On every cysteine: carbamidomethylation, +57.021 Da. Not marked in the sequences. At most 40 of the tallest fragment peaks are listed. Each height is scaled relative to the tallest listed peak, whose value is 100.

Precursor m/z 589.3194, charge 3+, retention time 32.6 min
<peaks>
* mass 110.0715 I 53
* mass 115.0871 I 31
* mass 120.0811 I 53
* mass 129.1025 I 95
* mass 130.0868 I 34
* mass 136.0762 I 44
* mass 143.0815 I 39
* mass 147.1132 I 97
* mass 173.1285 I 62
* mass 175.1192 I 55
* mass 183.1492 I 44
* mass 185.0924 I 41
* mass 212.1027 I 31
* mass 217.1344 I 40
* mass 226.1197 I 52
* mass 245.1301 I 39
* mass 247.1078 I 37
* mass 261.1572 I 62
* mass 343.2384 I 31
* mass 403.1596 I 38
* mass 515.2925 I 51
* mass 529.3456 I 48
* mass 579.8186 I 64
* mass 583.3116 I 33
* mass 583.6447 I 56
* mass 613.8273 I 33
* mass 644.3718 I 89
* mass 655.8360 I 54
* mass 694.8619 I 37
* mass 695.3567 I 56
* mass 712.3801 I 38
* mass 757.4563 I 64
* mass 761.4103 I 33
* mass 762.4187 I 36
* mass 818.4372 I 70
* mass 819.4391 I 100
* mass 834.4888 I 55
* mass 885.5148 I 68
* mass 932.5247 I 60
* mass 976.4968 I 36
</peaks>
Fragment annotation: Imm-H at 110.07, Imm-F at 120.08, y1-H2O at 129.10, y1-NH3 at 130.09, Imm-Y at 136.08, y1 at 147.11, b2-H2O at 212.10, y2 at 261.16, precursor-H2O³⁺ at 583.31, precursor-NH3³⁺ at 583.64, b10-NH3²⁺ at 613.83, y10²⁺ at 655.84, b11-H2O²⁺ at 694.86, b11-NH3²⁺ at 695.36, y11²⁺ at 712.38, y13²⁺ at 819.44
Possible sequences:
- QTLLSHYRPFYVNK [strong]
Monoisotopic mass: 1764.9311 Da
Error: +3.0 ppm
Backbone bonds with an ion: 5 of 13
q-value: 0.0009
Order not fixed by the main ion series: T2-L3, S5-V12

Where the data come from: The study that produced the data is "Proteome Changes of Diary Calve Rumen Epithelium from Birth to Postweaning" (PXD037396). Species of origin: Bos taurus. Recorded for this sample: strain: Holstein; material: rumen epithelium. The protein sample was treated with trypsin for digestion. The fragmentation method was HCD, and the measurements were made on Q Exactive HF.